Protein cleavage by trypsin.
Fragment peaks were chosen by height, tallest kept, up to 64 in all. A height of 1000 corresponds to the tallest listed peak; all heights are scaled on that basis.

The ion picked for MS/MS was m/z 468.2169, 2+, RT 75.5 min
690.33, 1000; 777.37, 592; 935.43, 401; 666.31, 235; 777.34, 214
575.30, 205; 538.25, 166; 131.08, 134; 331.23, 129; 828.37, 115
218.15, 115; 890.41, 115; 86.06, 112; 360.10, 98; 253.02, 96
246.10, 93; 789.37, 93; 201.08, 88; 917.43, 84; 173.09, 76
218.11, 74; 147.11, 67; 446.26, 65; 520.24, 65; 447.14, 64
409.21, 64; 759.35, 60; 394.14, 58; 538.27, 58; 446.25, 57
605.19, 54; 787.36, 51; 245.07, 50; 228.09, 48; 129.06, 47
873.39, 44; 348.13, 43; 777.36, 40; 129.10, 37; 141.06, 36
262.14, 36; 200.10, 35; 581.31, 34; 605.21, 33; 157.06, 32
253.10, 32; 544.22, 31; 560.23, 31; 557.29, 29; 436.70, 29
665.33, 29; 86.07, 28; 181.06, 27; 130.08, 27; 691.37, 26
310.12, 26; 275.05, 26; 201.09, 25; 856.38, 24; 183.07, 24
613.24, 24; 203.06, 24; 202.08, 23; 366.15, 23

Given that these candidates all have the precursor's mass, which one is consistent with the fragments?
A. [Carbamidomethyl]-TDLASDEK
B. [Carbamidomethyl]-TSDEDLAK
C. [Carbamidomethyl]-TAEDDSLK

Answer: B
In terms of matched b and y ions, the counts are 1 for A, 7 for B and 1 for C.

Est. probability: 85%
Fragment assignments: 218.15 = y_2+ +AK; 331.23 = y_3+ +L; 446.26 = y_4+ +D; 575.30 = y_5+ +E; 690.33 = y_6+ +D; 777.36 = y_7+ +S; 605.21 = b_5+; 557.29 = y_5-H2O+; 759.35 = y_7-H2O+; 228.09 = b_2-H2O+; 131.08 = a_1+; 935.43 = precursor+; 360.10 = internal DED; 447.14 = internal SDED